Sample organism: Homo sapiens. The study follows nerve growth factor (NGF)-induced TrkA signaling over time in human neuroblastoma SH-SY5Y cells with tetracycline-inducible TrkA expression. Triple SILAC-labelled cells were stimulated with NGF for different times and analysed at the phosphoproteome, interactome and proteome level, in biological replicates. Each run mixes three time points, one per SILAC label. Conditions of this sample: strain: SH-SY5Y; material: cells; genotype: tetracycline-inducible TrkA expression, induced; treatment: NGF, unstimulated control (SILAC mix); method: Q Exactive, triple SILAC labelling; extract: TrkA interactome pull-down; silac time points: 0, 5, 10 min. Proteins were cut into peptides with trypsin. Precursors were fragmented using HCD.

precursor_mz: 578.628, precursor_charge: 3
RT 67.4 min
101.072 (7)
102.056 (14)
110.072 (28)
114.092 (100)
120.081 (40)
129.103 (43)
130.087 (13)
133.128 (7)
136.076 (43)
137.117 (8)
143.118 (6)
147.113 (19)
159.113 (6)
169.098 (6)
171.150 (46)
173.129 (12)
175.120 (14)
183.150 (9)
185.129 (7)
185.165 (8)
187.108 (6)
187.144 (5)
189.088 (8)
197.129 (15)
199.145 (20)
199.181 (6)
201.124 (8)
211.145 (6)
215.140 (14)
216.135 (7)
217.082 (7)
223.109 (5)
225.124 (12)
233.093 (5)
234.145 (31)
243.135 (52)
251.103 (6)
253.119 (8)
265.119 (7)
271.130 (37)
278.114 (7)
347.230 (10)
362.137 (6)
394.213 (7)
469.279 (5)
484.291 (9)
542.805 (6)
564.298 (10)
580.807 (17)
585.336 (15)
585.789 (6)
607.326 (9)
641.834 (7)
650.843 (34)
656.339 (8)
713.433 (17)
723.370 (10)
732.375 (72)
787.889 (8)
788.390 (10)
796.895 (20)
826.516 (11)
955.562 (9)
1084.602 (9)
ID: [+42.0106]-VEYSEEELKTHISK
ID confidence: very strong, 99%
Protein: X-ray repair cross-complementing protein 6 (XRCC6, P12956)
Taxon: Homo sapiens
Observed mass: 1732.862 Da
Order not shown by the fragments: none
Identified fragments:
- 102.056: imm E
- 110.072: imm H
- 114.092: a1
- 129.103: y1-18
- 130.087: y1-17
- 136.076: imm Y
- 147.113: y1
- 173.129: int IS-28
- 189.088: int SE-28
- 201.124: int IS
- 216.135: y2-18
- 217.082: int SE
- 223.109: int YS-28
- 233.093: int YS-18
- 234.145: y2
- 243.135: a2
- 251.103: int YS
- 253.119: b2-18
- 271.130: b2
- 347.230: y3
- 469.279: y8-18(2+)
- 484.291: y4
- 542.805: y9(2+)
- 585.336: y5
- 607.326: y10(2+)
- 641.834: y11-18(2+)
- 650.843: y11(2+)
- 713.433: y6
- 723.370: y12-18(2+)
- 732.375: y12(2+)
- 787.889: y13-18(2+)
- 788.390: y13-17(2+)
- 796.895: y13(2+)
- 826.516: y7
- 955.562: y8
- 1084.602: y9